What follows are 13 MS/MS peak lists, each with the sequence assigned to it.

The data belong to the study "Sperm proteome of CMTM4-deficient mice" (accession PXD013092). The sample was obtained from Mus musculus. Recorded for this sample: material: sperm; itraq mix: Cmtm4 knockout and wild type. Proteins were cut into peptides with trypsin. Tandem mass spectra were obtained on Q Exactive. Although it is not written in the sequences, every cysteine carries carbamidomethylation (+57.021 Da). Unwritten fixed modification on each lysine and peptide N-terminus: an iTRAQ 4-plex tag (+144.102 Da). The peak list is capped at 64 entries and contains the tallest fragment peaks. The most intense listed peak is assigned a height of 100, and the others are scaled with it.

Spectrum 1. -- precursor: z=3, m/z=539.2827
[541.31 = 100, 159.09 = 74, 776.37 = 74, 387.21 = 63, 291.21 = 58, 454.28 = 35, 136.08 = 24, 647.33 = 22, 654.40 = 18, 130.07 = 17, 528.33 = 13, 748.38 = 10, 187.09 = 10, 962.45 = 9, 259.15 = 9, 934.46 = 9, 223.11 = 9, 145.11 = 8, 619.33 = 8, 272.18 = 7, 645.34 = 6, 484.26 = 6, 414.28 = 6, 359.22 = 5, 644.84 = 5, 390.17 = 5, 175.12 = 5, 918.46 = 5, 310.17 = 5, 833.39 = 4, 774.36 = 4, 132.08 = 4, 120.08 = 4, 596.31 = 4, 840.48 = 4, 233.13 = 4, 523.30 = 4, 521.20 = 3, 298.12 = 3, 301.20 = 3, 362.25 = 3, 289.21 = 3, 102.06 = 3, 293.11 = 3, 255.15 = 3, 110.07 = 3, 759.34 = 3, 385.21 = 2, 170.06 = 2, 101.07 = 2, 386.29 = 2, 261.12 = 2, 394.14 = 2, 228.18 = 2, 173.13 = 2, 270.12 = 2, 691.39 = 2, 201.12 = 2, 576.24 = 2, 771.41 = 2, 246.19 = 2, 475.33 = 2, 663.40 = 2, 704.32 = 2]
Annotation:
291.21	y1
454.28	y2
541.31	y3
654.40	y4
840.48	y5
259.15	b1
387.21	b2
484.26	b3
647.33	b4
776.37	b5
962.45	b6
523.30	y3-H2O
759.34	b5-NH3
359.22	a2
619.33	a4
748.38	a5
934.46	a6
173.13	int. IS-CO
201.12	int. IS
233.13	int. PY-CO
261.12	int. PY
293.11	int. YE
390.17	int. PYE
576.24	int. PYEW
101.07	imm(Q)
102.06	imm(E)
136.08	imm(Y)
159.09	imm(W)
145.11	whole tag
Top candidate: NQPYEWISYK
Assignment confidence: very strong, 99%

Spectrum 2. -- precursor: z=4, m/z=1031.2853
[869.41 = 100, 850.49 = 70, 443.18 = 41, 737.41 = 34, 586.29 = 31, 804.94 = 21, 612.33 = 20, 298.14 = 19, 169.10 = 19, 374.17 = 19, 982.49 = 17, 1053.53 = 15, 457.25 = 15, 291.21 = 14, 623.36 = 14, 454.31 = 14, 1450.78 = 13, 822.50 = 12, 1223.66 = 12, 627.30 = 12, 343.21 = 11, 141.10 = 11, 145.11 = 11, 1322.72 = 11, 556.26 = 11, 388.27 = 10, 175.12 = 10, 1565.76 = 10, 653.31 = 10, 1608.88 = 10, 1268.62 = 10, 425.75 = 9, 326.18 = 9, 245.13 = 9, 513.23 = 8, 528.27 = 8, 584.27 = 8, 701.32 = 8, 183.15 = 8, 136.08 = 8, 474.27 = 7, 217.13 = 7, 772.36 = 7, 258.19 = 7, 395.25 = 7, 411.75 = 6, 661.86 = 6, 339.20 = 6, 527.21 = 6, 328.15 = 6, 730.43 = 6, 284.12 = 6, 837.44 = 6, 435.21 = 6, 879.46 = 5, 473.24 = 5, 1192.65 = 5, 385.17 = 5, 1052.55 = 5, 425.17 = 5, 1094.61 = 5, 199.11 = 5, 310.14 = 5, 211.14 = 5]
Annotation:
175.12	y1
343.21	y3
457.25	y4
586.29	y5
701.32	y6
772.36	y7
869.41	y8
435.21	y8++
982.49	y9
1053.53	y10
1268.62	y12
1565.76	y15
258.19	b1
395.25	b2
623.36	b4
737.41	b5
850.49	b6
425.75	b6++
474.27	b7++
1094.61	b8
1223.66	b9
612.33	b9++
1322.72	b10
661.86	b10++
1450.78	b11
326.18	y3-NH3
822.50	a6
141.10	int. PA-CO
169.10	int. PA
183.15	int. LP-CO
199.11	int. PT
211.14	int. LP
217.13	int. PF-CO
245.13	int. PF
284.12	int. PAD
298.14	int. PAE
310.14	int. PTE-H2O
328.15	int. PTE
339.20	int. QPL
374.17	int. PFE
385.17	int. PAES
443.18	int. PTED
473.24	int. PFEV
513.23	int. PAESQ
527.21	int. PADEN
556.26	int. PTEDI
584.27	int. PAESQA
627.30	int. PTEDIA
653.31	int. PLPTED
145.11	whole tag
Top candidate: IHLDNLPFEVQPLPTEDIAIGVPAESQALPADENPAR picked at isotope +1
Assignment confidence: strong, 95%

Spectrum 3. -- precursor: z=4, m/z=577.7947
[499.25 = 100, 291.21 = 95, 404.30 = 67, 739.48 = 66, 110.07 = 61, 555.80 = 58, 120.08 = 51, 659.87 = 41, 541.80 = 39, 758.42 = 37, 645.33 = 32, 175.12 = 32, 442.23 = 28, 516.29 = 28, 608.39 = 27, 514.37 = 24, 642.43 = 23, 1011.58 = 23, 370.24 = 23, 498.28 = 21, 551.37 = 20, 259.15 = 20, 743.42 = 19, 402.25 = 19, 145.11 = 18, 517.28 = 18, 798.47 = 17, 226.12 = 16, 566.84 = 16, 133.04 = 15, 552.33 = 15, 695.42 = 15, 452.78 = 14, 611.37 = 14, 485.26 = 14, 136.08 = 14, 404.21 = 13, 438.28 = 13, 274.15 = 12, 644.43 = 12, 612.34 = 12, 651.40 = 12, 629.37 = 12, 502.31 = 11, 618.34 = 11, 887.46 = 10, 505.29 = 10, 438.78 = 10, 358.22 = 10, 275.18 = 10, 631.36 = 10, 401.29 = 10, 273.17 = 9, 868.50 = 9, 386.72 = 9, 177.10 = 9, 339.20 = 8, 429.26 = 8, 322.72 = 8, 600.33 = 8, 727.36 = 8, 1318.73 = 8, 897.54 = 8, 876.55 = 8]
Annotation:
291.21	y1
404.30	y2
551.37	y3
608.39	y4
695.42	y5
273.17	b2
404.21	b3
618.34	b5
442.23	b7++
499.25	b8++
555.80	b9++
612.34	b10++
600.33	b5-H2O
110.07	imm(H)
120.08	imm(F)
133.04	imm(C(cam))
145.11	whole tag
Top candidate: GAMITHQNIIN[Deamidated]DCSGFIK
Assignment confidence: strong, 95%

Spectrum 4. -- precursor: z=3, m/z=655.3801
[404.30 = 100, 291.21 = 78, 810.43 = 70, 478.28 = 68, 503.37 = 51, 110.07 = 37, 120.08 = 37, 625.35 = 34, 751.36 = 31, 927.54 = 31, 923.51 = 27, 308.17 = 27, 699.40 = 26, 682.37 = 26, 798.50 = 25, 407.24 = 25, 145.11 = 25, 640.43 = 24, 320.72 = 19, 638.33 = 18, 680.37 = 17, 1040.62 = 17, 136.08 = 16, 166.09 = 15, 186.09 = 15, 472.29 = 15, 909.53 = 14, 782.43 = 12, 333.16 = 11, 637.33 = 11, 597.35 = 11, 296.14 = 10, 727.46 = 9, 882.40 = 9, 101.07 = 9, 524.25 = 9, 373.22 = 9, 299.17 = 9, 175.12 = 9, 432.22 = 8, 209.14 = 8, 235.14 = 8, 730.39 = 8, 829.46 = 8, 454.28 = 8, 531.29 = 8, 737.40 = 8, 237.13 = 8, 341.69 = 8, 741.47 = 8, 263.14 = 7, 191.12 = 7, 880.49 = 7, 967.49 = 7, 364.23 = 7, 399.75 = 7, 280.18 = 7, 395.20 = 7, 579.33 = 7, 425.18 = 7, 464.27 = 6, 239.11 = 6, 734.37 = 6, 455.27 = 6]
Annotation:
291.21	y1
404.30	y2
503.37	y3
640.43	y4
320.72	y4++
741.47	y5
798.50	y6
399.75	y6++
927.54	y7
464.27	y7++
1040.62	y8
308.17	b1
407.24	b2
478.28	b3
625.35	b4
682.37	b5
810.43	b6
923.51	b7
909.53	y7-H2O
455.27	y7-H2O++
280.18	a1
597.35	a4
782.43	a6
186.09	int. GQ
209.14	int. HV-CO
237.13	int. HV
239.11	int. TH
296.14	int. GTH
299.17	int. GQL
333.16	int. FGQ
395.20	int. GTHV
425.18	int. EGTH
101.07	imm(Q)
110.07	imm(H)
120.08	imm(F)
136.08	imm(Y)
145.11	whole tag
Top candidate: YVAFGQLIEGTHVLK picked at isotope +1
Assignment confidence: very strong, 99%

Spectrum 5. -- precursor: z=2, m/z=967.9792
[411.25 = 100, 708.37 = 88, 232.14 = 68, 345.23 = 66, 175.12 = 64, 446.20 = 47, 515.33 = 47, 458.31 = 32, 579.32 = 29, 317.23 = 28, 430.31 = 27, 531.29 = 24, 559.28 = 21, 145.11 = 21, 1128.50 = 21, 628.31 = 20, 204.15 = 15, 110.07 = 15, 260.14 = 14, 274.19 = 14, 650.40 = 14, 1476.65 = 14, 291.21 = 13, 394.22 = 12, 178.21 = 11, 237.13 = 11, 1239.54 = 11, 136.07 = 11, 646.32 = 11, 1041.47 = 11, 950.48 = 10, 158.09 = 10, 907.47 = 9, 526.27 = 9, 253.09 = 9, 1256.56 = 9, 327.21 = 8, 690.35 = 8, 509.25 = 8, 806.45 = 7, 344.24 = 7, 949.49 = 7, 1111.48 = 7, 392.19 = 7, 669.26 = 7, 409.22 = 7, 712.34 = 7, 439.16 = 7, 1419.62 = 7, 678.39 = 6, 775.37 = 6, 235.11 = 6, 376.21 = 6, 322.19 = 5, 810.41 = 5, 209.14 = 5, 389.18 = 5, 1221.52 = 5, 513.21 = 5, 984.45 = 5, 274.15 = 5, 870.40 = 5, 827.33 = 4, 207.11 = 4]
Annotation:
175.12	y1
274.19	y2
411.25	y3
526.27	y4
712.34	y6
870.40	y8
984.45	y10
1041.47	y11
1128.50	y12
1256.56	y13
1419.62	y14
1476.65	y15
232.14	b1
345.23	b2
458.31	b3
515.33	b4
678.39	b5
806.45	b6
158.09	y1-NH3
394.22	y3-NH3
509.25	y4-NH3
1111.48	y12-NH3
1239.54	y13-NH3
327.21	b2-H2O
204.15	a1
317.23	a2
430.31	a3
650.40	a5
209.14	int. HV-CO
237.13	int. HV
253.09	int. DH
439.16	int. GEDH
110.07	imm(H)
136.07	imm(Y)
145.11	whole tag
Top candidate: SLLGYQSGGGSAGEDHVR picked at isotope +1
Assignment confidence: very strong, 99%

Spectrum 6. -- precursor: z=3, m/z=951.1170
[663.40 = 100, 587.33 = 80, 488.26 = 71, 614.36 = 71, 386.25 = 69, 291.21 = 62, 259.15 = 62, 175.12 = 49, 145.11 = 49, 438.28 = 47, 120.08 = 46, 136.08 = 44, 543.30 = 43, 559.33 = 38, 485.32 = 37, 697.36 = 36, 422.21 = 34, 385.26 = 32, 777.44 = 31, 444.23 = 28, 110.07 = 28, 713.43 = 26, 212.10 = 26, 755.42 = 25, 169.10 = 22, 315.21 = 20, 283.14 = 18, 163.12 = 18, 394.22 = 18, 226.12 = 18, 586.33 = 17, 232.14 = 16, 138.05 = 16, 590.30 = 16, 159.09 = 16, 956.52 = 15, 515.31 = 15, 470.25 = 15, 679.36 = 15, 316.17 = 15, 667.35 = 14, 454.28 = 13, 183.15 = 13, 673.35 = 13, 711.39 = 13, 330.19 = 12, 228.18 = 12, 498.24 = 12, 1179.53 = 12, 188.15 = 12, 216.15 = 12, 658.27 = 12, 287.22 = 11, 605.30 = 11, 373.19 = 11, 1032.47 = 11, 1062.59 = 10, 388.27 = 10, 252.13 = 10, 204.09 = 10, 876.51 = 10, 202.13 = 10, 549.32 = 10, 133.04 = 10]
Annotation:
175.12	y1
232.14	y2
498.24	y4
658.27	y5
1032.47	y8
1179.53	y9
202.13	b1
315.21	b2
386.25	b3
485.32	b4
614.36	b5
713.43	b6
956.52	b8
287.22	a2
283.14	int. PNA
110.07	imm(H)
120.08	imm(F)
133.04	imm(C(cam))
145.11	whole tag
Top candidate: GIAVEVQDTPNACATFNFLCHEGR picked at isotope +1
Assignment confidence: strong, 90%
Other contenders: GIAVEVQDTPN[Deamidated]ACATFNFLCHEGR (very weak, 10%)

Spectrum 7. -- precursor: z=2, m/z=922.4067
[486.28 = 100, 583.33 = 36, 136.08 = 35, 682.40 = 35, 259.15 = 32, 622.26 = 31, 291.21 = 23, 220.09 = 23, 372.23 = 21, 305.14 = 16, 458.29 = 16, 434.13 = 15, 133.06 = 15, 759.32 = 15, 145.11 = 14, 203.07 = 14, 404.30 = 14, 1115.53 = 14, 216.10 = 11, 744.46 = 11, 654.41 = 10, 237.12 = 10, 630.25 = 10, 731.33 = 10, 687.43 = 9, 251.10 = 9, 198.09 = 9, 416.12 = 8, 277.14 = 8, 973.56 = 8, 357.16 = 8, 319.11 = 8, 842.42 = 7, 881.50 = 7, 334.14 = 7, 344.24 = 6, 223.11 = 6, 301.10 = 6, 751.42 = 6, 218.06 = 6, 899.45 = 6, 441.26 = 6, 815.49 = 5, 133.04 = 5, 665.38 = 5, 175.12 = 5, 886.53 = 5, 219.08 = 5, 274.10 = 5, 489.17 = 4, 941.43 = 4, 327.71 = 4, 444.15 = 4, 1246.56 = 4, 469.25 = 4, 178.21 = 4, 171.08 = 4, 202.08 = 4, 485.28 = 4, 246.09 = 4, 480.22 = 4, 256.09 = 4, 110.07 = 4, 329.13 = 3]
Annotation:
133.06	y1
220.09	y2
259.15	b1
372.23	b2
486.28	b3
583.33	b4
682.40	b5
842.42	b6
899.45	b7
1115.53	b9
1246.56	b10
202.08	y2-H2O
203.07	y2-NH3
469.25	b3-NH3
665.38	b5-NH3
344.24	a2
458.29	a3
654.41	a5
198.09	int. NT-H2O
216.10	int. NT
218.06	int. CG
223.11	int. YS-CO
246.09	int. MN
251.10	int. YS
256.09	int. GTD-H2O
274.10	int. GTD
301.10	int. CGT-H2O
319.11	int. CGT
357.16	int. PVC
434.13	int. CGTD
630.25	int. PVCGTD
133.04	imm(C(cam))
136.08	imm(Y)
145.11	whole tag
Top candidate: NLNPVCGTDMNTYSN
Assignment confidence: very strong, 99%

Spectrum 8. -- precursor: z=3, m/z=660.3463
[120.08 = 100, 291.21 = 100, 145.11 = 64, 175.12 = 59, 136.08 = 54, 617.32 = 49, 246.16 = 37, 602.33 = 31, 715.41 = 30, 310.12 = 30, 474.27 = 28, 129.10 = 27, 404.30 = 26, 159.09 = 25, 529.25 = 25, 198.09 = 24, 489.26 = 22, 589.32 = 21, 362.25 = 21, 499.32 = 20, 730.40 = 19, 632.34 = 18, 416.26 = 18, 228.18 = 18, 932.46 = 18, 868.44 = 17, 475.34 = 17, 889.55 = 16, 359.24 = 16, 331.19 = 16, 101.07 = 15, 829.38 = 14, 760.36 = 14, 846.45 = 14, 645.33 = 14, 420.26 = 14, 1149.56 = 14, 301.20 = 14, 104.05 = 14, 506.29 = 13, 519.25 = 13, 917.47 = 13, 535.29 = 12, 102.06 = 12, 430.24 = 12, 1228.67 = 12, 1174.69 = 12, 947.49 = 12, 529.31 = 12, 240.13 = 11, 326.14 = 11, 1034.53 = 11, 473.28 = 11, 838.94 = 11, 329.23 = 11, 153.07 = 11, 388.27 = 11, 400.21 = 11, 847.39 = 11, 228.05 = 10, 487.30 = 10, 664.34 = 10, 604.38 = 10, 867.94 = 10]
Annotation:
175.12	y1
474.27	y4
602.33	y5
715.41	y6
846.45	y7
947.49	y8
329.23	b2
489.26	b3
430.24	b6++
101.07	imm(Q)
102.06	imm(E)
104.05	imm(M)
145.11	whole tag
Top candidate: ALCRITDGTMLQAVER picked at isotope +1
Assignment confidence: very strong, 99%

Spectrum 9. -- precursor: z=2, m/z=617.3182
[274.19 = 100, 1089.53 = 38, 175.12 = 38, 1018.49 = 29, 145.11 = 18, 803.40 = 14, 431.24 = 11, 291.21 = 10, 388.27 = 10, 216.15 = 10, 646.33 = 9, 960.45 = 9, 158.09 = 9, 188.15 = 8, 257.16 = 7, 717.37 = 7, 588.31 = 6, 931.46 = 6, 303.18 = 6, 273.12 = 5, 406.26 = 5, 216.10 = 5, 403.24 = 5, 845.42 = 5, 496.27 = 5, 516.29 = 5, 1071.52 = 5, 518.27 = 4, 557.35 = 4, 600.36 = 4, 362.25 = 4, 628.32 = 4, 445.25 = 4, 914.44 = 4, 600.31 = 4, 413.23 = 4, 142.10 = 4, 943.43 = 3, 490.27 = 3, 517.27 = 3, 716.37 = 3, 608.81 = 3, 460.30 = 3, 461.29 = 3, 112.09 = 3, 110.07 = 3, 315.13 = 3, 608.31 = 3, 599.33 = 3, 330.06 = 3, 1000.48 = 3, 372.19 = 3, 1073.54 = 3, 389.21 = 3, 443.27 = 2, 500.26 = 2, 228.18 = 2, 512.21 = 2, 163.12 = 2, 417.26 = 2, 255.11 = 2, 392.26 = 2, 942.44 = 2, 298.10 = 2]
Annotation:
175.12	y1
274.19	y2
389.21	y3
517.27	y4
588.31	y5
716.37	y6
803.40	y7
931.46	y8
1018.49	y9
216.15	b1
303.18	b2
431.24	b3
518.27	b4
646.33	b5
717.37	b6
845.42	b7
960.45	b8
158.09	y1-NH3
257.16	y2-NH3
372.19	y3-NH3
914.44	y8-NH3
1000.48	y9-H2O
413.23	b3-H2O
500.26	b4-H2O
628.32	b5-H2O
942.44	b8-H2O
188.15	a1
403.24	a3
490.27	a4
608.31	prec-H2O++
608.81	prec-NH3++
216.10	int. SQ
315.13	int. AQD
112.09	imm(R-NH3)
145.11	whole tag
Top candidate: ASQSQAQDVR
Assignment confidence: very strong, 99%

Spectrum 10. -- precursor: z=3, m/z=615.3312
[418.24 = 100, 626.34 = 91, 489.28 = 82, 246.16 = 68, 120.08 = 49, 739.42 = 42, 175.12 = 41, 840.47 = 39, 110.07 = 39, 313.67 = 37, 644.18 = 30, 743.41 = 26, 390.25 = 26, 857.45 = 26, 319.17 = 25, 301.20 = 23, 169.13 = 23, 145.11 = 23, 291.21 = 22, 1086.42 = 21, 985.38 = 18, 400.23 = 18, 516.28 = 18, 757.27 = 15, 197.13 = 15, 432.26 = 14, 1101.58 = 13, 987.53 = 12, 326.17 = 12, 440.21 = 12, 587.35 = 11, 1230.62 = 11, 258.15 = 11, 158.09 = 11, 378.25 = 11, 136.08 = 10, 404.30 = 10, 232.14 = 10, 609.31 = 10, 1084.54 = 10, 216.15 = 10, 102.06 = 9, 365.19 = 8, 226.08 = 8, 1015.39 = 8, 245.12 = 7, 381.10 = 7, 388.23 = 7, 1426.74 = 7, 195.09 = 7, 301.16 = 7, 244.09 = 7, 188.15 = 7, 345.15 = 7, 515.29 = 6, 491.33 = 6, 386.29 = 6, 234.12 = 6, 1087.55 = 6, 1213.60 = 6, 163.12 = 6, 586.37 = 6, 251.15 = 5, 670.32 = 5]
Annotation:
175.12	y1
432.26	y4
489.28	y5
626.34	y6
313.67	y6++
739.42	y7
840.47	y8
987.53	y9
1101.58	y10
1230.62	y11
1426.74	y13
232.14	b1
319.17	b2
418.24	b3
515.29	b4
743.41	b6
857.45	b7
158.09	y1-NH3
245.12	y2-NH3
609.31	y6-NH3
1213.60	y11-NH3
301.16	b2-H2O
400.23	b3-H2O
1087.55	b9-H2O
390.25	a3
169.13	int. VP-CO
195.09	int. HG
197.13	int. VP
226.08	int. EN-H2O
244.09	int. EN
251.15	int. IH
326.17	int. PVE
365.19	int. IHGG
440.21	int. PVEN
102.06	imm(E)
110.07	imm(H)
120.08	imm(F)
145.11	whole tag
Top candidate: SSVPVENFTIHGGLSR
Assignment confidence: very strong, 99%

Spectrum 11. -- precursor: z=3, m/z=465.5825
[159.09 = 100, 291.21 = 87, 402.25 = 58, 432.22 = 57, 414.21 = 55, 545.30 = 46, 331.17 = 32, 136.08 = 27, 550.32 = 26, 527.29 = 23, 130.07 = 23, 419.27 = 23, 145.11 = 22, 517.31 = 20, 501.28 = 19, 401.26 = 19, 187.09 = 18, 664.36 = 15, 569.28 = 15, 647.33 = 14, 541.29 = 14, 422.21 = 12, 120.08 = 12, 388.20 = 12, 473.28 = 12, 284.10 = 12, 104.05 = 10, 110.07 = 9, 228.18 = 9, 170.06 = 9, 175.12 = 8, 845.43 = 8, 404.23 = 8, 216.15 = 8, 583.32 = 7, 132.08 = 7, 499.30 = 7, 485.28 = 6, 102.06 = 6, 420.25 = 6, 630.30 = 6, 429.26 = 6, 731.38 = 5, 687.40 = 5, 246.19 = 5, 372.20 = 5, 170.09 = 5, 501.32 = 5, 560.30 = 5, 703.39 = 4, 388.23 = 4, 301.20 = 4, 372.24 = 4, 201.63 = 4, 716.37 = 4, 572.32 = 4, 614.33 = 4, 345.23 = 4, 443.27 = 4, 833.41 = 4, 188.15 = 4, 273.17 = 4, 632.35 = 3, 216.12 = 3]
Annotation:
291.21	y1
419.27	y2
550.32	y3
664.36	y4
216.15	b1
331.17	b2
432.22	b3
545.30	b4
731.38	b5
845.43	b6
401.26	y2-H2O
402.25	y2-NH3
201.63	y2-NH3++
647.33	y4-NH3
833.41	y5-NH3
414.21	b3-H2O
527.29	b4-H2O
188.15	a1
404.23	a3
517.31	a4
703.39	a5
104.05	imm(M)
159.09	imm(W)
145.11	whole tag
Top candidate: ADTLWNMQK
Assignment confidence: very strong, 99%

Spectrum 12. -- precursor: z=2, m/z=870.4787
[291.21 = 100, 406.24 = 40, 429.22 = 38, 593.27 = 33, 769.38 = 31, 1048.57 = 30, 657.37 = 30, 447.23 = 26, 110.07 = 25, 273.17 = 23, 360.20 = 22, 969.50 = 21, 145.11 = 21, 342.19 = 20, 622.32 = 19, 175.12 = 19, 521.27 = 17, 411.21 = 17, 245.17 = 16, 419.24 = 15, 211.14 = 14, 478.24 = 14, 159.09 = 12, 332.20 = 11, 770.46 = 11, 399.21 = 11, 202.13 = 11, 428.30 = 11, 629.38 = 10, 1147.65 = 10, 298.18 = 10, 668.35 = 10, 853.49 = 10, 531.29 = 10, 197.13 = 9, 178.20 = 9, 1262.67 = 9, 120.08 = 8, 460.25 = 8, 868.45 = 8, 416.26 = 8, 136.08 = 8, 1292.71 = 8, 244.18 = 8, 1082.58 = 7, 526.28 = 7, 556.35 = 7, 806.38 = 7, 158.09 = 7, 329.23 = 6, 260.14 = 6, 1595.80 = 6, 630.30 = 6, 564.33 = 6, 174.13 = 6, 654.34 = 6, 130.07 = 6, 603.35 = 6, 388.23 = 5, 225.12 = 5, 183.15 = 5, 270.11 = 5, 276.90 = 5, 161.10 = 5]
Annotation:
291.21	y1
406.24	y2
521.27	y3
622.32	y4
769.38	y5
868.45	y6
969.50	y7
1082.58	y8
1292.71	y10
202.13	b1
273.17	b2
360.20	b3
447.23	b4
657.37	b6
770.46	b7
388.23	y2-H2O
342.19	b3-H2O
429.22	b4-H2O
526.28	b5-H2O
853.49	b8-H2O
174.13	a1
245.17	a2
332.20	a3
419.24	a4
629.38	a6
183.15	int. PL-CO
211.14	int. PL
298.18	int. SPL
120.08	imm(F)
145.11	whole tag
Top candidate: GASSPLITVFTDDK picked at isotope +1
Assignment confidence: very strong, 99%

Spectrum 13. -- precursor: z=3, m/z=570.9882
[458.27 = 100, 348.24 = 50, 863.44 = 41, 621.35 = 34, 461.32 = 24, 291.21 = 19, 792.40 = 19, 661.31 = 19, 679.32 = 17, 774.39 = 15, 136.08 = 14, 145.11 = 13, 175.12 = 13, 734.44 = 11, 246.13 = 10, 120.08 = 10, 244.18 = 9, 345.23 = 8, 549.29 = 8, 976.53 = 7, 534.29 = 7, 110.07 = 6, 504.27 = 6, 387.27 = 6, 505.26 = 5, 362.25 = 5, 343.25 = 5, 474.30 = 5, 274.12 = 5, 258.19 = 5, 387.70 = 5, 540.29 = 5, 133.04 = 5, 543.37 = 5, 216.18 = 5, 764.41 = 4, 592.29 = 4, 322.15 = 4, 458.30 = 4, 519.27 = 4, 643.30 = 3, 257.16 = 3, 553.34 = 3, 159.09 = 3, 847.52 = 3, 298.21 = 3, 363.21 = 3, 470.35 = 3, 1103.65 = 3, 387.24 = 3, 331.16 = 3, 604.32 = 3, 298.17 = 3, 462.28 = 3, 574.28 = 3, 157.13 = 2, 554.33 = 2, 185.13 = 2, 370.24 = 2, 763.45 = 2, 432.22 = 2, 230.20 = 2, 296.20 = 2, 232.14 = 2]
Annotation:
291.21	y1
348.24	y2
461.32	y3
621.35	y4
734.44	y5
847.52	y6
232.14	b1
345.23	b2
505.26	b3
592.29	b4
679.32	b5
792.40	b6
863.44	b7
976.53	b8
604.32	y4-NH3
574.28	b4-H2O
661.31	b5-H2O
774.39	b6-H2O
764.41	a6
157.13	int. LA-CO
185.13	int. LA
246.13	int. IC-CO
274.12	int. IC
298.21	int. LAL
133.04	imm(C(cam))
145.11	whole tag
Top candidate: SICSSLALICIGK picked at isotope +1
Assignment confidence: very strong, 99%